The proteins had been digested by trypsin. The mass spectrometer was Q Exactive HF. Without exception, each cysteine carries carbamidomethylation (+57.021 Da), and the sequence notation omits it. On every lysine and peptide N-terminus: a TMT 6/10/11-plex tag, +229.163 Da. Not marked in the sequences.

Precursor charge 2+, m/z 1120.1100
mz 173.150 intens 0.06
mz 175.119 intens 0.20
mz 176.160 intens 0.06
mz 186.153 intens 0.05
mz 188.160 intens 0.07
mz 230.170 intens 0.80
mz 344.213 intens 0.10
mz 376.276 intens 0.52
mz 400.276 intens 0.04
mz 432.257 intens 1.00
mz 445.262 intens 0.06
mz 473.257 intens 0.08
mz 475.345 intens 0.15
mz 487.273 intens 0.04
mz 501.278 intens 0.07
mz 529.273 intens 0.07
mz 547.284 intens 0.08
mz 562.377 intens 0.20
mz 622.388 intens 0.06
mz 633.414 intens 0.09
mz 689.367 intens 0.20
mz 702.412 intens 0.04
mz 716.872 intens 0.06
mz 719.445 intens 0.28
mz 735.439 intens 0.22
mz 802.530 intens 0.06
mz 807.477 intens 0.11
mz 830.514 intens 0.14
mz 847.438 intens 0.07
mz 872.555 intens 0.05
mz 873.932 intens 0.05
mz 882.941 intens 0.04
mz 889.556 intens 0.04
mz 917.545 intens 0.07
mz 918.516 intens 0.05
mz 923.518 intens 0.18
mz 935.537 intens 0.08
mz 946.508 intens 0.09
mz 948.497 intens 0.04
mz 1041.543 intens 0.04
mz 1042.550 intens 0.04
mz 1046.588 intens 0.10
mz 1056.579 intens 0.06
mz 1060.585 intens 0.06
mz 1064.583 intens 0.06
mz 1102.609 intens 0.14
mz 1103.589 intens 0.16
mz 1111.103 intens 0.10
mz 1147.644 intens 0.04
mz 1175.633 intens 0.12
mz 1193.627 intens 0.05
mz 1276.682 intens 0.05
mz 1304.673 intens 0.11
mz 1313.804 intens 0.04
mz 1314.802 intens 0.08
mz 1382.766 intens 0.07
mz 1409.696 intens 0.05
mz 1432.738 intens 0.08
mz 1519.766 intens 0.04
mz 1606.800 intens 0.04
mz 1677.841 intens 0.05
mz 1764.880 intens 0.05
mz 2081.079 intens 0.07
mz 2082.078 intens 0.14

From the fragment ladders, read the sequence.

Charge 2+ and m/z 1120.1100 put the neutral mass of the precursor at 2238.205 Da.

y series, C-terminal residue first, counted from water plus a proton (19.018):
y1 376.276: +357.258 = K(+229.16)
y2 475.345: +99.069 = V
y3 562.377: +87.032 = S
y4 633.414: +71.037 = A
y6 807.477: +174.063 = perhaps S + S
y7 935.537: +128.060 = Q
y8 1064.583: +129.046 = E
y9 1193.627: +129.044 = E
y11 1409.696: +216.069 = possibly D + T, or E + S (order not shown)
What is left from the last y ion to MH+: 829.52 = a gap that this step does not resolve

b series, read from the N-terminus, beginning at a proton (1.007):
b1 344.213: +343.206 = N with the terminal +229.16
b2 473.257: +129.044 = E
b3 830.514: +357.257 = K(+229.16)
b4 917.545: +87.031 = S
b5 1046.588: +129.043 = E
b6 1175.633: +129.045 = E
b7 1304.673: +129.040 = E
b8 1432.738: +128.065 = Q
b9 1519.766: +87.028 = S
b10 1606.800: +87.034 = S
b11 1677.841: +71.041 = A
b12 1764.880: +87.039 = S
Gap from the last b ion to MH+ - H2O: 456.32 = possibly K(+229.16) + V (order not shown)

Spectrum assigned to NEKSEEEQSSASVK (calc. 2238.195 Da).

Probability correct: 99%
Interpreted peaks: 230.170: cleaved tag, 344.213: b1, 376.276: y1, 445.262: a2, 473.257: b2, 475.345: y2, 562.377: y3, 633.414: y4, 716.872: b8^2, 807.477: y6, 830.514: b3, 873.932: b12-18^2, 882.941: b12^2, 889.556: a4, 917.545: b4, 918.516: y7-17, 935.537: y7, 948.497: y13^2, 1046.588: b5, 1064.583: y8, 1111.103: p-18^2, 1147.644: a6, 1175.633: b6, 1193.627: y9, 1276.682: a7, 1304.673: b7, 1409.696: y11, 1432.738: b8, 1519.766: b9, 1606.800: b10, 1677.841: b11, 1764.880: b12